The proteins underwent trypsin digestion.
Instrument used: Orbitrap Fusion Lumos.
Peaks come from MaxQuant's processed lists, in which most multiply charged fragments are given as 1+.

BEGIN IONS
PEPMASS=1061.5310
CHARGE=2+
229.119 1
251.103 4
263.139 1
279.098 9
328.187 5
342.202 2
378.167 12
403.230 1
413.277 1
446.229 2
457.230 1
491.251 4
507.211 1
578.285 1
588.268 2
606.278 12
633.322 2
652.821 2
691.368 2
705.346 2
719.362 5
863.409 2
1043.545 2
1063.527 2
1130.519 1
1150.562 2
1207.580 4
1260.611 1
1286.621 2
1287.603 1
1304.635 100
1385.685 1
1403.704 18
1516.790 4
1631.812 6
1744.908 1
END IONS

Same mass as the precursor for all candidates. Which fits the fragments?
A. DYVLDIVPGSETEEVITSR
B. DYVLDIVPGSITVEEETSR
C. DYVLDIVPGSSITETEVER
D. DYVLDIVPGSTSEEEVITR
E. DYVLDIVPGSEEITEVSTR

C. Matched b and y ions by option: 14 for A, 14 for B, 17 for C, 14 for D and 14 for E.

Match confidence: 0.99
Fragment assignments:
y3: 403.230
y5: 633.322
y7: 863.409
y9: 1063.527
y10: 1150.562
y11: 1207.580
y12: 1304.635
y12++: 652.821
y13: 1403.704
y14: 1516.790
y15: 1631.812
y16: 1744.908
b2: 279.098
b3: 378.167
b4: 491.251
b5: 606.278
b6: 719.362
y12-H2O: 1286.621
y12-NH3: 1287.603
y13-H2O: 1385.685
b5-H2O: 588.268
a2: 251.103
a5: 578.285
a6: 691.368
int LD: 229.119
int YV: 263.139
int VLD: 328.187
int LDI: 342.202